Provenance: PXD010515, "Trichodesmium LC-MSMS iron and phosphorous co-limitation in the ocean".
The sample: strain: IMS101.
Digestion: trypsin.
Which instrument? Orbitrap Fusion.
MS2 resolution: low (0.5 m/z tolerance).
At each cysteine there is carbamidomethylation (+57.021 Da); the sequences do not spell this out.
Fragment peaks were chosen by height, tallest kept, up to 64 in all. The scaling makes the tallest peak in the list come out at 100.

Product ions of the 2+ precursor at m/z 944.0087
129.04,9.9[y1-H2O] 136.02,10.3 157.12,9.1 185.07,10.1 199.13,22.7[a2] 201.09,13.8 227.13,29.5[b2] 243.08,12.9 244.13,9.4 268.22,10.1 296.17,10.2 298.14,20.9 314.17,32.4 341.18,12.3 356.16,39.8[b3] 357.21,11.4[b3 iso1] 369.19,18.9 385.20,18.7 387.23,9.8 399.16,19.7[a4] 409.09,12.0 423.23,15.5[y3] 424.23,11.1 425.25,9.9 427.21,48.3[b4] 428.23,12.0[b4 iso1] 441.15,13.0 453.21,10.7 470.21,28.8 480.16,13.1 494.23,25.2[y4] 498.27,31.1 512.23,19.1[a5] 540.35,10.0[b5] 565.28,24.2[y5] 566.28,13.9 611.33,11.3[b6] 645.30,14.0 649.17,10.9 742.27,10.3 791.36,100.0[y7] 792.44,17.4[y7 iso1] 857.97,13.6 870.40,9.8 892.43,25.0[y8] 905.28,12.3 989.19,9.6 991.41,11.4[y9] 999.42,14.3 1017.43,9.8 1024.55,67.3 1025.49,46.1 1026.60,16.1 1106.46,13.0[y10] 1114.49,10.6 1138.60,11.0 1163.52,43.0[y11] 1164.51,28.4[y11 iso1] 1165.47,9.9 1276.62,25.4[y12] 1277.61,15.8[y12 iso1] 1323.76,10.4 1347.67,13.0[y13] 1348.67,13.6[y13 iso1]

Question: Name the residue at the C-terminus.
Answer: Residue: lysine (K).

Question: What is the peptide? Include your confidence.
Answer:
* LLEAIALGDVTPEAAFEK: 99%

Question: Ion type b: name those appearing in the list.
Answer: b2, b3, b4, b5 and b6.